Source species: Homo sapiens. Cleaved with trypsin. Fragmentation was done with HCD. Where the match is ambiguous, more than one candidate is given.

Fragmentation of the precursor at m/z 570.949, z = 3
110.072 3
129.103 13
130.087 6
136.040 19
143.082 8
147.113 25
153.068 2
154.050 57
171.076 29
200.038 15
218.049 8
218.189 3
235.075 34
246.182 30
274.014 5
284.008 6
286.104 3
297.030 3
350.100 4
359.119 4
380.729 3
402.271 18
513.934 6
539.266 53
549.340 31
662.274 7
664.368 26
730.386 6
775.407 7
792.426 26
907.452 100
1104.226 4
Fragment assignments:
ion	m/z
y1 +K	147.113
y2 +V	246.182
y4 +GV	402.271
y5 +F	549.340
y6 +D	664.368
y7 +Q	792.426
y8 +D	907.452
y1-H2O	129.103
y1-NH3	130.087
internal DQD	359.119
Assignment: YFFKSMDQDFGVVK
Probability: 65%
Competing matches: FFFKSM(ox)DQDFGVVK 25%
The fragments do not clearly separate these candidates.
Neutral mass: 1709.825 Da